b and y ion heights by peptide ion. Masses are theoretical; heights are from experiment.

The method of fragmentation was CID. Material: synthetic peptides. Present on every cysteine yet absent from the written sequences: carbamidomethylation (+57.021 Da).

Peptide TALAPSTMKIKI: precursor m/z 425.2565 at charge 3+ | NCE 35
-----
173.092 (9) b2
286.176 (2) b3
451.244 (5) b9^2+
459.278 (16) y8^2+
494.797 (13) y9^2+
551.339 (100) y10^2+
586.857 (4) y11^2+
-----

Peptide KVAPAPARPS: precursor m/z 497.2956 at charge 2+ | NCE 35
-----
203.103 (1) y2
228.171 (8) b2
264.150 (5) y5^2+
282.679 (7) b6^2+
299.208 (27) b3
348.195 (14) y7^2+
383.714 (26) y8^2+
396.261 (3) b4
467.298 (5) b5
527.294 (18) y5
598.331 (7) y6
695.383 (100) y7
766.421 (67) y8
791.489 (2) b8
865.489 (30) y9
-----

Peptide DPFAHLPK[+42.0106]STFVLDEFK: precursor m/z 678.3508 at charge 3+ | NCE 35
-----
213.087 (1) b2
284.629 (2) b5^2+
294.181 (10) y2
326.171 (1) y5^2+
341.171 (2) b6^2+
360.155 (5) b3
375.705 (2) y6^2+
389.698 (3) b7^2+
423.224 (6) y3
431.193 (4) b4
449.239 (9) y7^2+
474.751 (82) b8^2+
499.763 (10) y8^2+
518.267 (18) b9^2+
538.251 (36) y4
543.279 (34) y9^2+
568.251 (5) b5
568.790 (45) b10^2+
628.332 (28) y10^2+
642.325 (59) b11^2+
651.335 (88) y5
681.336 (4) b6
691.859 (33) b12^2+
733.401 (8) y12^2+
748.401 (35) b13^2+
750.403 (100) y6
778.388 (4) b7
801.930 (8) y13^2+
805.914 (10) b14^2+
837.448 (17) y14^2+
870.436 (16) b15^2+
897.472 (81) y7
910.983 (35) y15^2+
943.970 (22) b16^2+
948.494 (29) b8
959.509 (1) y16^2+
998.519 (21) y8
1035.526 (11) b9
1085.551 (32) y9
1136.573 (8) b10
1255.657 (2) y10
1283.642 (4) b11
1382.710 (1) b12
-----

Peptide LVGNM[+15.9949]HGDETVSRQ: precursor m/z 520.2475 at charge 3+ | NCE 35
-----
213.160 (5) b2
390.210 (4) y3
489.278 (2) y4
535.732 (2) b10^2+
585.266 (2) b11^2+
590.326 (2) y5
645.281 (1) y11^2+
673.791 (100) y12^2+
706.833 (2) b13^2+
723.326 (4) y13^2+
-----